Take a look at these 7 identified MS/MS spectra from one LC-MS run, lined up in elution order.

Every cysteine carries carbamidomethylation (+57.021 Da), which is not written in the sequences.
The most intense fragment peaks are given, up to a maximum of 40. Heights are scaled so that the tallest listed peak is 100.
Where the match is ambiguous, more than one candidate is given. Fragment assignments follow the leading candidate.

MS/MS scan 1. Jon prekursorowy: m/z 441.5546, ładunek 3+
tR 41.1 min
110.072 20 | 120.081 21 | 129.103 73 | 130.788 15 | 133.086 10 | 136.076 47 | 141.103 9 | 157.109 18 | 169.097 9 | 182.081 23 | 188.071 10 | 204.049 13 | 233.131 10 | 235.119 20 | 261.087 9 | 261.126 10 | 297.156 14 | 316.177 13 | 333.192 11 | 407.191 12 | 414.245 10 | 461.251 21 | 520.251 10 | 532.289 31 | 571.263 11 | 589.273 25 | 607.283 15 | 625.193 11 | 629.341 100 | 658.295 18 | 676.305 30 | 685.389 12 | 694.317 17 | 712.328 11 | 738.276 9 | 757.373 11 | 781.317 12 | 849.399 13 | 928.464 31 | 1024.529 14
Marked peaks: 629.341 -> y6 | 532.289 -> y5 | 676.305 -> b7-H2O | 589.273 -> b6-H2O | 461.251 -> y4 | 110.072 -> H immonium | 235.119 -> b2 | 694.317 -> b7 | 607.283 -> b6 | 297.156 -> internal PAGA | 316.177 -> b3-H2O | 333.192 -> y2 | 520.251 -> b5 | 169.097 -> internal PA | 141.103 -> internal PA-CO
Sequences that fit:
  HPVADSSPAGAKW | very strong
Modified residues: none
Backbone bonds with an ion: 7 of 12
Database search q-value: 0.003
Organism: Homo sapiens
Residues the ladder does not order: H1-P2, V3-D5, G10-A11, K12-W13

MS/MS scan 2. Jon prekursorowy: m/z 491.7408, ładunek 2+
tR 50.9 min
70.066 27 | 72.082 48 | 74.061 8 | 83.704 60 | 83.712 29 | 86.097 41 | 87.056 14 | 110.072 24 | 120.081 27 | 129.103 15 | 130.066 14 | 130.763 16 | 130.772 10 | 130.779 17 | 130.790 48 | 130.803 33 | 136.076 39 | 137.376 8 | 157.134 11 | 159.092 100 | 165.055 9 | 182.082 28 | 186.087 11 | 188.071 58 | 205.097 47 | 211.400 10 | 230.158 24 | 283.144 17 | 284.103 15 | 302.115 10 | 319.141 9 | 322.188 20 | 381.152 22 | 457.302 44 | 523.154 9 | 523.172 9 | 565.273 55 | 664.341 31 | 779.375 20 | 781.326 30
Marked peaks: 159.092 -> W immonium | 565.273 -> b6 | 72.082 -> V immonium | 205.097 -> y1 | 86.097 -> L/I immonium | 664.341 -> b7 | 781.326 -> y7-NH3 | 110.072 -> H immonium | 381.152 -> internal HGAD | 322.188 -> b3 | 283.144 -> b6++ | 87.056 -> N immonium | 157.134 -> a2 | 302.115 -> y2-NH3 | 319.141 -> y2
Sequences that fit:
  LAHGADVNW | very strong
Modified residues: none
Backbone bonds with an ion: 4 of 8
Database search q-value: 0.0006
Residues the ladder does not order: L1-H3, G4-D6

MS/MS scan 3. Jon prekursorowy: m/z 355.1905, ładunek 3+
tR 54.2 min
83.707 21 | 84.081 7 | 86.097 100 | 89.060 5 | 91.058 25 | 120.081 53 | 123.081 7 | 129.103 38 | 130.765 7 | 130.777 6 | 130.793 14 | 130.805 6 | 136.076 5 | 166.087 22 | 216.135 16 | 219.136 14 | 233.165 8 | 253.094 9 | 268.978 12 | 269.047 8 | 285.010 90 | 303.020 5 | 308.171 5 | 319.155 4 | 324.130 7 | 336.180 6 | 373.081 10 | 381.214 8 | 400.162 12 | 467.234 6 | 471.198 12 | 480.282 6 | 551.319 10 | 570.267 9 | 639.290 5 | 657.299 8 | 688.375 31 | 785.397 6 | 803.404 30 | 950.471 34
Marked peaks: 86.097 -> L/I immonium | 120.081 -> F immonium | 950.471 -> y8 | 688.375 -> y6 | 803.404 -> y7 | 166.087 -> y1 | 216.135 -> internal SK | 400.162 -> internal FDH | 471.198 -> internal FDHA | 551.319 -> y5 | 253.094 -> internal DH | 381.214 -> y3 | 233.165 -> a2 | 324.130 -> internal DHA | 84.081 -> K-NH3 immonium | 785.397 -> y7-H2O | 336.180 -> y6-NH3++ | 480.282 -> y4 | 308.171 -> internal HAV
Sequences that fit:
  LFDHAVSKF | very strong
Modified residues: none
Backbone bonds with an ion: 7 of 8
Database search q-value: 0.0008
Organism: Homo sapiens
Residues the ladder does not order: S7-K8

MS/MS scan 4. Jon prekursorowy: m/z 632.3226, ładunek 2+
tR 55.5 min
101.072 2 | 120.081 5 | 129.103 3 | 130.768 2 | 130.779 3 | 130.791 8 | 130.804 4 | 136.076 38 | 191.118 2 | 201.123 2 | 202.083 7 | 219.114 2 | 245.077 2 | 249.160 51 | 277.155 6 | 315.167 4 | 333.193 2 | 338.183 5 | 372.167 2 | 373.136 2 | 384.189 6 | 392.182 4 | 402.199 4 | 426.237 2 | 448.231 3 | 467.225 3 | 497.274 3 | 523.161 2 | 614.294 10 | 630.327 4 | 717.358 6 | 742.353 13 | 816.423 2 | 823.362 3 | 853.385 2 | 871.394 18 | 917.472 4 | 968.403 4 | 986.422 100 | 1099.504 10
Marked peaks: 717.358 -> y6 | 120.081 -> F immonium | 917.472 -> y8 | 630.327 -> y5 | 816.423 -> y7 | 101.072 -> Q immonium | 219.114 -> b2 | 191.118 -> a2 | 333.193 -> y2
Sequences that fit:
  FAQTVSPAEKW | strong
Modified residues: none
Backbone bonds with an ion: 6 of 10
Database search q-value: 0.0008
Organism: Homo sapiens
Residues the ladder does not order: F1-A2, P7-E9, K10-W11
Probably co-isolated: YIDEQFERY, charge 2, m/z 631.79; its peaks: 277.155 -> b2 | 338.183 -> y2 | 392.182 -> b3 | 467.225 -> y3 | 614.294 -> y4 | 742.353 -> y5 | 871.394 -> y6 | 986.422 -> y7 | 1099.504 -> y8

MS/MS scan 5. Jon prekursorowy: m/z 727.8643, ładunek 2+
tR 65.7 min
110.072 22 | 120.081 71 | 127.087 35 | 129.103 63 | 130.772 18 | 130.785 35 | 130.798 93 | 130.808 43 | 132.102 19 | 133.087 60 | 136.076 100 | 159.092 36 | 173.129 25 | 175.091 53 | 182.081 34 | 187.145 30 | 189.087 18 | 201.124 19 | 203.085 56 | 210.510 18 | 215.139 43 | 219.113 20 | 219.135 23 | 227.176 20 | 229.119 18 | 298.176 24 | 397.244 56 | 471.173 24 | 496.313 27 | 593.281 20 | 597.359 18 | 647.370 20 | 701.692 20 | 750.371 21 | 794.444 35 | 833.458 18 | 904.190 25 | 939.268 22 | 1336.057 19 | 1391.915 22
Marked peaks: 120.081 -> F immonium | 203.085 -> b2 | 175.091 -> a2 | 794.444 -> y7 | 219.135 -> y2 | 647.370 -> y6 | 132.102 -> y1 | 201.124 -> y2-H2O
Sequences that fit:
  AMIDTEFAKQTSL | strong
Modified residues: none
Backbone bonds with an ion: 5 of 12
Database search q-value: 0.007
Organism: Homo sapiens
Residues the ladder does not order: A1-M2, I3-E6, A8-T11

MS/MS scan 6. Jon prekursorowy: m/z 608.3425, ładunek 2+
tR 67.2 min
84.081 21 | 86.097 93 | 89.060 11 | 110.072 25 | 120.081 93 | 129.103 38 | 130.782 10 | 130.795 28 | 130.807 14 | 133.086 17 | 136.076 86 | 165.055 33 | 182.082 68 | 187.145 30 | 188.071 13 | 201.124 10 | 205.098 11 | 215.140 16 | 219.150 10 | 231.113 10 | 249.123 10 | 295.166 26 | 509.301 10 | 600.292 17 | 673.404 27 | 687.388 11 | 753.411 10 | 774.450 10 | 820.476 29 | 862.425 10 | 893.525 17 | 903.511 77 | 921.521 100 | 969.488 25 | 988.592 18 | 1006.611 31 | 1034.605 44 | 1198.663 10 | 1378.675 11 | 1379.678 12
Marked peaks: 921.521 -> b8 | 120.081 -> F immonium | 86.097 -> L/I immonium | 136.076 -> Y immonium | 903.511 -> b8-H2O | 182.082 -> y1 | 1034.605 -> b9 | 1006.611 -> a9 | 187.145 -> internal TI-CO | 820.476 -> b7 | 673.404 -> b6 | 295.166 -> y2 | 84.081 -> K-NH3 immonium | 893.525 -> a8 | 215.140 -> internal TI | 249.123 -> internal FT | 231.113 -> internal FT-H2O
Sequences that fit:
  KKYGPVFTIY | strong
Modified residues: none
Backbone bonds with an ion: 4 of 9
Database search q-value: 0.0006
Organism: Homo sapiens
Residues the ladder does not order: K1-V6

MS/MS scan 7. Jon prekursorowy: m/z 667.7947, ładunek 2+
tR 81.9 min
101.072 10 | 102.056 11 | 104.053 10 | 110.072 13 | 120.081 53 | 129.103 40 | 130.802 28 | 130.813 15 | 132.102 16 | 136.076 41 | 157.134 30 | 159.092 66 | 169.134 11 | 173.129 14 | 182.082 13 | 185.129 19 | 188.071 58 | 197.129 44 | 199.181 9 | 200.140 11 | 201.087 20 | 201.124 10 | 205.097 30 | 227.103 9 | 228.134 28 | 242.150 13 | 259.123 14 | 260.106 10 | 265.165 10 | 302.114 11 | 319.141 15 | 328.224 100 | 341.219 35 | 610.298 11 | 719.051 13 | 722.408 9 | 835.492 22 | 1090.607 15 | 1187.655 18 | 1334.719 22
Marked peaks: 159.092 -> W immonium | 205.097 -> y1 | 201.087 -> b2 | 319.141 -> y2 | 302.114 -> y2-NH3 | 102.056 -> a1 | 610.298 -> b5-H2O | 101.072 -> Q immonium | 104.053 -> M immonium
Sequences that fit:
  EAIQWMQENW | strong
Modified residues: none
Backbone bonds with an ion: 3 of 9
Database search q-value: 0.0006
Organism: Homo sapiens
Residues the ladder does not order: E1-A2, I3-E8

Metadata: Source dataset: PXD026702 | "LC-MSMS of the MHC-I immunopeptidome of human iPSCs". Organism(s): Homo sapiens. Sample details: strain: Fibro-iPSC; material: cells; treatment: interferon gamma; dose: 40 ng/mL; time: 72 hours; extract: MHC class I immunoprecipitation (W6/32). Proteolytic digestion was not part of the sample preparation. The measurements were made on Q Exactive HF.